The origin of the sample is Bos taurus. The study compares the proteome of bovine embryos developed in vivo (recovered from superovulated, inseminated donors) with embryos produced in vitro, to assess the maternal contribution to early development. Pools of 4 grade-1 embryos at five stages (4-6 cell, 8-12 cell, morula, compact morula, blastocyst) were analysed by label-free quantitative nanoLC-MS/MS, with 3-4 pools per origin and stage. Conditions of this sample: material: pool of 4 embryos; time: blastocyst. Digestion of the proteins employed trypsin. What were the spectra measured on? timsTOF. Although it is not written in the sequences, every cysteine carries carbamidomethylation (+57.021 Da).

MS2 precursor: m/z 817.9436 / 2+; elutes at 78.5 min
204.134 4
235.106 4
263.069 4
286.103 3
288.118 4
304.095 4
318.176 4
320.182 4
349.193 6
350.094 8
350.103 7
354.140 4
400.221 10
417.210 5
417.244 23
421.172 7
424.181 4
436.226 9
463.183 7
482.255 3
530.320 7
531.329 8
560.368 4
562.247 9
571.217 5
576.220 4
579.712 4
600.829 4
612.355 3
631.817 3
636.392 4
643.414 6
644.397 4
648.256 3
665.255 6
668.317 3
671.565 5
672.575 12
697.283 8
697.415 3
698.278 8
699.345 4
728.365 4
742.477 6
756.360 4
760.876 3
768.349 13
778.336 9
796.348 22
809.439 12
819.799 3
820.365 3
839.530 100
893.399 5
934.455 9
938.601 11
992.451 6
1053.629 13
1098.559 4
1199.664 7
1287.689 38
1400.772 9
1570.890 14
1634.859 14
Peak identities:
* 204.134 = y2
* 318.176 = y3
* 417.244 = y4
* 530.320 = y5
* 643.414 = y6
* 742.477 = y7
* 839.530 = y8
* 938.601 = y9
* 1053.629 = y10
* 600.829 = y11^2
* 1287.689 = y12
* 1400.772 = y13
* 235.106 = b2
* 697.283 = b6
* 796.348 = b7
* 893.399 = b8
* 400.221 = y4-NH3
* 417.210 = b4-H2O
* 778.336 = b7-H2O
* 809.439 = p-NH3^2
* 263.069 = M(+15.99)D internal
* 463.183 = ISM(+15.99)D internal
What it could be:
1. SFISM(+15.99)DVPVLIVNGK, 0.99
Molecular formula: C74H123N17O22S
Calculated monoisotopic mass: 1633.8749 Da
Share of listed intensity explained: 56%
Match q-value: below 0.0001
Measured neutral mass: 1633.873 Da